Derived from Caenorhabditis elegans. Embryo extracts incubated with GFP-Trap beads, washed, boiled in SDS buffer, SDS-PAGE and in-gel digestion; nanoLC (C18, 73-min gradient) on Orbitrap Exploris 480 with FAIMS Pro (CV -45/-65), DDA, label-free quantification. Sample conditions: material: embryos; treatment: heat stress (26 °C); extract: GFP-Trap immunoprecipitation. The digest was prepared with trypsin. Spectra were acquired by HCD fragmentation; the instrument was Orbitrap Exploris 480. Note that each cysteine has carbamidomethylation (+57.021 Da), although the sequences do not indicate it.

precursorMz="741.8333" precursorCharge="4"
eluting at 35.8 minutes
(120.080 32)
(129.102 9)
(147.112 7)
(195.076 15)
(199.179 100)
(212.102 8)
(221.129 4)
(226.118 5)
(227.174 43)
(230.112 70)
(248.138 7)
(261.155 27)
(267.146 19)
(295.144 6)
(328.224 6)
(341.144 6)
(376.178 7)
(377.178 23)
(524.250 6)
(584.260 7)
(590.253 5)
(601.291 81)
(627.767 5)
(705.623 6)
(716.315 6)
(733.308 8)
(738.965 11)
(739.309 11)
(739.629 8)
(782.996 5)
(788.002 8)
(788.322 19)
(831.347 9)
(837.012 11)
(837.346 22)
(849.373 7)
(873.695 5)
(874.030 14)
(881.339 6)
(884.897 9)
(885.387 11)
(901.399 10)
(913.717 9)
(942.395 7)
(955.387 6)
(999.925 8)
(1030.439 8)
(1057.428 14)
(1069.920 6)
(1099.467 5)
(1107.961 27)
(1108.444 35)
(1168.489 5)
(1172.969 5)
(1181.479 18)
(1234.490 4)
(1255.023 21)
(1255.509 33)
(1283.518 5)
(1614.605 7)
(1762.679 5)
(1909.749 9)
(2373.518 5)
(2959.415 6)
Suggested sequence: IITQFFTDDDAGEKESHENADPQDNK [99%]
Modifications: none
Calculated mass: 2963.3057 Da
Intensity explained: 71%
Bonds covered: 19 of 25
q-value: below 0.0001
From protein: Importin subunit alpha-2 (ima-2, P91276)
Taxon: Caenorhabditis elegans
Observed mass: 2963.304 Da
Interpreted peaks:
imm F: 120.080
y1-H2O: 129.102
y1: 147.112
a2: 199.179
int. TQ-H2O: 212.102
int. PQ: 226.118
b2: 227.174
int. TQ: 230.112
y2: 261.155
int. FF-CO: 267.146
int. FF: 295.144
b3: 328.224
int. DPQ: 341.144
y3: 376.178
int. TQF: 377.178
int. TQFF: 524.250
y10++: 584.260
y16+++: 590.253
y5: 601.291
y11++: 627.767
y6: 716.315
y20+++: 738.965
y21+++: 788.002
y22+++: 837.012
y22+++ 13C: 837.346
y15++: 849.373
y16++: 884.897
y8: 901.399
y17++: 942.395
y18++: 999.925
y9: 1030.439
y19++: 1057.428
y20++: 1107.961
y21-NH3++: 1172.969
y21++: 1181.479
y22++: 1255.023